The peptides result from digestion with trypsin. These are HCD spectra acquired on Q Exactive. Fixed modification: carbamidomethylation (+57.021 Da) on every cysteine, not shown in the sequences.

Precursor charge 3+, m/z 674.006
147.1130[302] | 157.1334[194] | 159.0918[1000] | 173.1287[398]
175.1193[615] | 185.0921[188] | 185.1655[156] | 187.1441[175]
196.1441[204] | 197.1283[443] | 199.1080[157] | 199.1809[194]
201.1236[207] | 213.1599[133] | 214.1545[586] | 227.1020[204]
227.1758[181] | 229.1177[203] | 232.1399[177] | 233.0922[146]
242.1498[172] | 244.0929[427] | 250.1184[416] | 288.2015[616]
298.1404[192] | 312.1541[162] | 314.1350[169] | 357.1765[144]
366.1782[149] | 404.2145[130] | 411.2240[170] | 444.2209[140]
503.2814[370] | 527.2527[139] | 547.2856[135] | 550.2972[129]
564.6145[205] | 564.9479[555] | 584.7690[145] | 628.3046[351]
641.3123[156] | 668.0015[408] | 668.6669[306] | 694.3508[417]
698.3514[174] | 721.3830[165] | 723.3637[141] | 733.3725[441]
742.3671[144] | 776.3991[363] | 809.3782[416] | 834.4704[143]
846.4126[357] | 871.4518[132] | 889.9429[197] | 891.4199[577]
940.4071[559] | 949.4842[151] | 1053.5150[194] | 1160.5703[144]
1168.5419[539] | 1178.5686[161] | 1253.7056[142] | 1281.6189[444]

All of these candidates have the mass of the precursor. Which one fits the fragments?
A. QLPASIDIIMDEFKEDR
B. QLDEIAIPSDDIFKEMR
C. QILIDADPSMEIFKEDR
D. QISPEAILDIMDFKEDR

D, i.e. QISPEAILDIMDFKEDR. Ion matches (b and y): 5 for A, 6 for B, 6 for C and 15 for D.

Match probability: 99%
Labelled peaks:
175.1193  y1
214.1545  a2
242.1498  b2
298.1404  internal PEA
312.1541  b3-NH3
314.1350  internal SPE
411.2240  internal PEAI
527.2527  y8 2+
547.2856  y4
564.6145  y14 3+
584.7690  y9 2+
641.3123  y10 2+
668.0015  parent-H2O 3+
694.3508  y5
721.3830  b7-H2O
733.3725  y12 2+
809.3782  y6
834.4704  b8-H2O
846.4126  y14 2+
889.9429  y15 2+
940.4071  y7
1053.5150  y8
1168.5419  y9
1281.6189  y10